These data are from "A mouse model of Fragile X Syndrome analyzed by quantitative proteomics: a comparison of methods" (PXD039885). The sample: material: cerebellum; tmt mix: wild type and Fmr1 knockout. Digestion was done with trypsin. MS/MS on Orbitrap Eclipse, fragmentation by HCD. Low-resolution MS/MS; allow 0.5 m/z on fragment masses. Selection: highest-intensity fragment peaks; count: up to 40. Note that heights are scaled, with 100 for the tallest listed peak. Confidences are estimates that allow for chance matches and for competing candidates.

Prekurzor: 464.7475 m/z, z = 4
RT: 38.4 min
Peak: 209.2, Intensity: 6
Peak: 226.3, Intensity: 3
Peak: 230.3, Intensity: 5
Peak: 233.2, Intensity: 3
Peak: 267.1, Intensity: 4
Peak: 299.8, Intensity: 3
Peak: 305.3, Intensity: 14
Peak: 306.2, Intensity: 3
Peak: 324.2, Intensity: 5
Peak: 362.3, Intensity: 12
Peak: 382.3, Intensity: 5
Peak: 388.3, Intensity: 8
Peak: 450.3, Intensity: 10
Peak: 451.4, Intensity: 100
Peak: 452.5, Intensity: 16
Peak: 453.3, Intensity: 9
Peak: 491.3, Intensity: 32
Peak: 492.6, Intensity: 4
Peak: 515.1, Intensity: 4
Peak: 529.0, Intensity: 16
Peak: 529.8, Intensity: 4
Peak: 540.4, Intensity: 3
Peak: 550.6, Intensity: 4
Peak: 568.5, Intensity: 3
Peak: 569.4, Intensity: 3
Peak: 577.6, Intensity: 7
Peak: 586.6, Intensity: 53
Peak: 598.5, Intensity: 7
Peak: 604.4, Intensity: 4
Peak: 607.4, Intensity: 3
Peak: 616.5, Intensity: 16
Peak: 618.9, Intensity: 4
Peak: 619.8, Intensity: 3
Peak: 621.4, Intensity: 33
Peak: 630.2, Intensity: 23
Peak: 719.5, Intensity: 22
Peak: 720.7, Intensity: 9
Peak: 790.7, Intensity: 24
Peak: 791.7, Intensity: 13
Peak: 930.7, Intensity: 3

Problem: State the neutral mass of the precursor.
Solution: Applying (m/z − 1.00728) × 4 yields 1854.961 Da.

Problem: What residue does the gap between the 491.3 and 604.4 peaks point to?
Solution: With a residue mass of 113.1, leucine or isoleucine (L/I) matches the gap of 113.1.

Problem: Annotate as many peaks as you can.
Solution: 451.4: y1 | 586.6: b8 2+ | 491.3: b2 | 790.7: b5 | 630.2: b9 2+ | 719.5: b4 | 452.5: y1 M+1 | 529.0: b7 2+ | 791.7: b5 M+1 | 362.3: b1 | 450.3: y9-H2O 3+ or y9-NH3 3+ | 720.7: b4 M+1 | 598.5: y2 | 604.4: b3 | 299.8: y2 2+ | 226.3: y1 2+

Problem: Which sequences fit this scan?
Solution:
* [+304.2071]-GEIDAHEDSFK[+304.2071]	0.99

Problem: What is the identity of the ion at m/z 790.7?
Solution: Peak at m/z 790.7, assigned b5: the first 5 residues (GEIDA), charge 1+.

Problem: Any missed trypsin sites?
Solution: It has none.

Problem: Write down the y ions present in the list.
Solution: y1 and y2.

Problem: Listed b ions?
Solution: b1, b2, b3, b4, b5, b7, b8 and b9.